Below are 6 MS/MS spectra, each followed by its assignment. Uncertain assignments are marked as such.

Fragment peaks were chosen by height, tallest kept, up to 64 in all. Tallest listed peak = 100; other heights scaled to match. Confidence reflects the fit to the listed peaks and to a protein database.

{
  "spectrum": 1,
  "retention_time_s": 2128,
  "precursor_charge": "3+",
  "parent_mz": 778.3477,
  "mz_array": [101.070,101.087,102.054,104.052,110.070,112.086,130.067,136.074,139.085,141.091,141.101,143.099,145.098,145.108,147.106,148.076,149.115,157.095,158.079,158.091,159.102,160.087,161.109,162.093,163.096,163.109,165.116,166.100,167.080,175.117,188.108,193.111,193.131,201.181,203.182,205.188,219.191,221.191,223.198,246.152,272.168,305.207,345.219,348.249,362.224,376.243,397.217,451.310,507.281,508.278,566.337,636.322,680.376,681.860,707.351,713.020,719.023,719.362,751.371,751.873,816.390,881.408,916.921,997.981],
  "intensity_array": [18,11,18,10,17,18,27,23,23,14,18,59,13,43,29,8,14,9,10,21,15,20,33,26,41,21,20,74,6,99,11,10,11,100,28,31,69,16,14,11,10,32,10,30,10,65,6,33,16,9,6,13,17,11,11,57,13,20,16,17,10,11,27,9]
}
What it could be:
1. [+304.2054]-AMEGGS[+79.9663]QTNIS[+79.9663]REYVAR, low, 60%
2. [+304.2054]-AMEGGS[+79.9663]QT[+79.9663]NISREYVAR, very low, 30%
3. [+304.2054]-AMEGGSQT[+79.9663]NIS[+79.9663]REYVAR, very low, 10%
The doubt is over which residue is modified.
Assigned peaks for the first candidate:
m/z 101.070: Imm-Q
m/z 102.054: Imm-E
m/z 104.052: Imm-M
m/z 112.086: Imm-R-NH3
m/z 136.074: Imm-Y
m/z 158.091: y1-NH3
m/z 175.117: y1
m/z 246.152: y2
m/z 305.207: whole tag
m/z 345.219: y3
m/z 348.249: a1
m/z 376.243: b1
m/z 397.217: y6²⁺
m/z 507.281: b2
m/z 508.278: y4
m/z 636.322: b3

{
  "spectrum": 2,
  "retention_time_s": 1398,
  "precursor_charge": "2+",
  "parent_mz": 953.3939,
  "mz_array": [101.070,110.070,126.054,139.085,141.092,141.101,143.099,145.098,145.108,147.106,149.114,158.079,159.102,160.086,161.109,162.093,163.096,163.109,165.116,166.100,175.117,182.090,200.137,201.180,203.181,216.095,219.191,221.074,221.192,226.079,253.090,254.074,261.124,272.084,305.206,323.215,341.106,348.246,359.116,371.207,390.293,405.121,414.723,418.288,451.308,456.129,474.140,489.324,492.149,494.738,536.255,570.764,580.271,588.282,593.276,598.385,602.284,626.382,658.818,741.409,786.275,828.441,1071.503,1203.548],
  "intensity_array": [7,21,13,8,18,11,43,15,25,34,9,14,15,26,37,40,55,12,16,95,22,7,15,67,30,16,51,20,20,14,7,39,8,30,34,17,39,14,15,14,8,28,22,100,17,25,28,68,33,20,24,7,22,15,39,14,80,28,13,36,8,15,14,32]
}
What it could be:
1. [+304.2054]-IAHDSC[+57.0215]TNISS[+79.9663]DSD, medium, 70%
2. [+304.2054]-IAHDSC[+57.0215]TNIS[+79.9663]SDSD, very low, 25%
The doubt is over which residue is modified.
Assigned peaks for the first candidate:
m/z 110.070: Imm-H
m/z 221.074: y2
m/z 305.206: whole tag
m/z 390.293: a1
m/z 405.121: y4-H3PO4
m/z 418.288: b1
m/z 489.324: b2
m/z 492.149: y5-H3PO4
m/z 536.255: b7-H2O²⁺
m/z 593.276: b8-H2O²⁺
m/z 598.385: a3
m/z 602.284: b8²⁺
m/z 626.382: b3
m/z 658.818: b9²⁺
m/z 741.409: b4
m/z 828.441: b5
m/z 1071.503: b7-H2O
m/z 1203.548: b8

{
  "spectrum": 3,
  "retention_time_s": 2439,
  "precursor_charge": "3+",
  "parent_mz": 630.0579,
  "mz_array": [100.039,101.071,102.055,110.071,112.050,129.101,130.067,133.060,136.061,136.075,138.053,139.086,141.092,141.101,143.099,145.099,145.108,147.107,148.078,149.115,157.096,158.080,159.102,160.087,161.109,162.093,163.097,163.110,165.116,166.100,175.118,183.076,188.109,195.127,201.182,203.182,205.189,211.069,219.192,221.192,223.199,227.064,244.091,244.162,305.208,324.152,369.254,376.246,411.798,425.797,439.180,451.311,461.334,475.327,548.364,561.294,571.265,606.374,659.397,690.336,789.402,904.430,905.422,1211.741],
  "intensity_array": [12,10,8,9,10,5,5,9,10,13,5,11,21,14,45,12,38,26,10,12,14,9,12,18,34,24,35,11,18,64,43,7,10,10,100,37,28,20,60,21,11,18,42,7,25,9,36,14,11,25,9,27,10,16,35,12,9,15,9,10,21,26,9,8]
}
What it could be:
1. [+304.2054]-K[+304.2054]LVFDEPK[+304.2054], fairly high, 90%
Modified residues: an iTRAQ 8-plex tag on the N-terminus, an iTRAQ 8-plex tag on K1 and an iTRAQ 8-plex tag on K8
Precursor error: -4.2 ppm
Bond coverage: 6 of 7
Residues the ladder does not order: F4-D5
Assigned peaks:
m/z 102.055: Imm-E
m/z 305.208: whole tag
m/z 369.254: b1²⁺
m/z 425.797: b2²⁺
m/z 451.311: y1
m/z 475.327: b3²⁺
m/z 548.364: y2
m/z 606.374: b5²⁺
m/z 659.397: y3-H2O
m/z 1211.741: b5

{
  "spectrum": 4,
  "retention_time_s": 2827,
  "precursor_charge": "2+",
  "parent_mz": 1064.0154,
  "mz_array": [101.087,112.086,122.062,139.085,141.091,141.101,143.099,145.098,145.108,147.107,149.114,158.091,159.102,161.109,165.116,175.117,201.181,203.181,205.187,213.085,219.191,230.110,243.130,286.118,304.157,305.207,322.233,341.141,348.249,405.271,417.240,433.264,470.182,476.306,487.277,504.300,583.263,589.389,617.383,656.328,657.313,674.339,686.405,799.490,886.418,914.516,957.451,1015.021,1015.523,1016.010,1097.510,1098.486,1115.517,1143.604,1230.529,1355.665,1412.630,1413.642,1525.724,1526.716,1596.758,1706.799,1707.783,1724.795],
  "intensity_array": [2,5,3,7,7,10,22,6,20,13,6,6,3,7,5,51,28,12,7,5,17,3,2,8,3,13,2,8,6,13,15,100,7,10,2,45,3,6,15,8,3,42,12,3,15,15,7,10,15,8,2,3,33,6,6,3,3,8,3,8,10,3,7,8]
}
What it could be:
1. [+304.2054]-QAIS[+79.9663]LDGTAPDQELER, high, 99%
Modified residues: an iTRAQ 8-plex tag on the N-terminus and phosphorylation on S4
Precursor error: -1.7 ppm
Bond coverage: 11 of 15
Residues the ladder does not order: S4-L5, G7-T8, P10-D11, Q12-E13
Assigned peaks:
m/z 112.086: Imm-R-NH3
m/z 158.091: y1-NH3
m/z 175.117: y1
m/z 213.085: internal PD
m/z 230.110: internal GTA
m/z 243.130: internal EL
m/z 304.157: y2
m/z 305.207: whole tag
m/z 341.141: internal PDQ
m/z 405.271: a1
m/z 417.240: y3
m/z 433.264: b1
m/z 470.182: internal PDQE
m/z 476.306: a2
m/z 487.277: b2-NH3
m/z 504.300: b2
m/z 583.263: internal PDQEL
m/z 589.389: a3
m/z 617.383: b3
m/z 656.328: y5-H2O
m/z 657.313: y5-NH3
m/z 674.339: y5
m/z 686.405: b4-H3PO4
m/z 799.490: b5-H3PO4
m/z 886.418: y7
m/z 914.516: b6-H3PO4
m/z 957.451: y8
m/z 1015.021: p-H3PO4²⁺
m/z 1015.523: p-H3PO4²⁺+i
m/z 1097.510: y10-H2O
m/z 1098.486: y10-NH3
m/z 1115.517: y10
m/z 1143.604: b9-H3PO4
m/z 1230.529: y11
m/z 1412.630: y13-H3PO4
m/z 1525.724: y14-H3PO4
m/z 1596.758: y15-H3PO4

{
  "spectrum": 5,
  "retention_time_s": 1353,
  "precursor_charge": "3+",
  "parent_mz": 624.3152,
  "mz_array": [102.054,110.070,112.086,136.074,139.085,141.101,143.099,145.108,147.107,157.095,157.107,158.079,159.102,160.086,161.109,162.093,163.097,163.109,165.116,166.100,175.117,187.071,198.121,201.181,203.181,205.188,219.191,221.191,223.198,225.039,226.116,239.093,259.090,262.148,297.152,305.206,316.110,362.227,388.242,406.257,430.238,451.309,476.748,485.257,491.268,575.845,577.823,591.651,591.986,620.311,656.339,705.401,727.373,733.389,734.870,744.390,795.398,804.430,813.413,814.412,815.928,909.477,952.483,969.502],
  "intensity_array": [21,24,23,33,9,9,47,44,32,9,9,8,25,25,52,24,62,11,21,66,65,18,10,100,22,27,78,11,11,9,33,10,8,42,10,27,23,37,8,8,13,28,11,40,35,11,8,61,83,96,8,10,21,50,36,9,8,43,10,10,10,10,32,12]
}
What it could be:
1. [+304.2054]-GEELAPQASRVS[+79.9663]SR, fairly high, 85%
2. [+304.2054]-GEELAPQAS[+79.9663]RVSSR, very low, 5%
3. [+304.2054]-GEELAPQASRVSS[+79.9663]R, very low, 5%
The doubt is over which residue is modified.
Modified residues: an iTRAQ 8-plex tag on the N-terminus and phosphorylation on S12
Precursor error: -0.8 ppm
Bond coverage: 7 of 13
Residues the ladder does not order: P6-S12
Assigned peaks for the first candidate:
m/z 102.054: Imm-E
m/z 112.086: Imm-R-NH3
m/z 157.107: y1-H2O
m/z 175.117: y1
m/z 262.148: y2
m/z 297.152: internal APQ
m/z 362.227: b1
m/z 430.238: y4-H3PO4
m/z 485.257: y9-H3PO4²⁺
m/z 491.268: b2
m/z 591.651: p-H3PO4³⁺
m/z 591.986: p-H3PO4³⁺+i
m/z 620.311: b3
m/z 705.401: a4
m/z 733.389: b4
m/z 744.390: y7-H3PO4
m/z 804.430: b5
m/z 969.502: y9-H3PO4

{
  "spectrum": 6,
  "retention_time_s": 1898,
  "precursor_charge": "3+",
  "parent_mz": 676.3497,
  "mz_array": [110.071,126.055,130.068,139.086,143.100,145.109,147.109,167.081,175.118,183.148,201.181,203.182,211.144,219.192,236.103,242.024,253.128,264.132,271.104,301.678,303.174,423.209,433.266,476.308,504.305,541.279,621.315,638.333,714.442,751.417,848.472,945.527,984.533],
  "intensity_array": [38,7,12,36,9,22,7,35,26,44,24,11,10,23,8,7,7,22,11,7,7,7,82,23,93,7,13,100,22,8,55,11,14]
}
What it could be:
1. [+304.2054]-QAPISNS[+79.9663]PPIPTHQR, medium, 70%
2. [+304.2054]-QAPIS[+79.9663]NSPPIPTHQR, very low, 25%
The doubt is over which residue is modified.
Assigned peaks for the first candidate:
m/z 110.071: Imm-H
m/z 175.118: y1
m/z 183.148: internal PI-CO
m/z 211.144: internal PI
m/z 303.174: y2
m/z 423.209: y3-NH3
m/z 433.266: b1
m/z 476.308: a2
m/z 504.305: b2
m/z 541.279: y4
m/z 621.315: y5-NH3
m/z 638.333: y5
m/z 714.442: b4
m/z 751.417: y6
m/z 848.472: y7
m/z 945.527: y8
m/z 984.533: b7-H3PO4

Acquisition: The sample material stems from Drosophila melanogaster. The study asks how Wolbachia (wMel) infection changes the phosphoproteome of the male reproductive system of Drosophila melanogaster, in relation to spermatogenesis. Male reproductive systems from Wolbachia-infected flies and uninfected (Wolbachia-free) flies were compared in three biological replicates each using iTRAQ labelling and phosphopeptide enrichment. Sample conditions: material: male reproductive system (testis, accessory gland, ejaculatory duct, ejaculatory bulb); extract: TiO2 phosphopeptide enrichment; mixed conditions: Wolbachia wMel-infected and uninfected males, 3 replicates each. Protein cleavage by trypsin. Instrument and fragmentation method: Q Exactive HF, HCD.